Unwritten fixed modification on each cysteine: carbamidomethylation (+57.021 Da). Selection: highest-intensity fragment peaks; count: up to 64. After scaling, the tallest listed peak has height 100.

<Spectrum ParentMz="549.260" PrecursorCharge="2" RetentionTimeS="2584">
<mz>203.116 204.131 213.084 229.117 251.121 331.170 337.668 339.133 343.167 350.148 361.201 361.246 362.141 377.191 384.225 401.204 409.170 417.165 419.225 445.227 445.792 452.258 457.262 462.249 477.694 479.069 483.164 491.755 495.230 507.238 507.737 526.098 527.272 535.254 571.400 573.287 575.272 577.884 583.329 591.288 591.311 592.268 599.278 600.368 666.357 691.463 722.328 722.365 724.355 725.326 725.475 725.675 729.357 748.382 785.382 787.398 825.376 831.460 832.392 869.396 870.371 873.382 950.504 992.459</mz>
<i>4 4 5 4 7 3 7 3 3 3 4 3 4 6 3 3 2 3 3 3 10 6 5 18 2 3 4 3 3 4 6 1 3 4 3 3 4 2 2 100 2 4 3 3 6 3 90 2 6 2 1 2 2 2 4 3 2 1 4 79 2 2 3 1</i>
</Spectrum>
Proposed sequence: DLFMETWR
Estimated confidence: secure, 99%
Matched intensity: 62%
Cleavages seen: 5 of 7
Organism: Brucella abortus
Neutral mass: 1096.505 Da
Residues the ladder does not order: D1-L2, W7-R8
Matched peaks: y4 = 591.288, y5 = 722.328, y6 = 869.396, y3 = 462.249, b2 = 229.117, y2 = 361.201, internal MET = 362.141, y4-H2O = 573.287, y3-NH3 = 445.227

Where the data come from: In terms of species, the sample is from Brucella abortus. The sample: material: cell lysate; extract: Strep-tag affinity pull-down of MpcA (MagStrep XT beads). Cleavage enzyme: trypsin. The instrument was timsTOF Pro.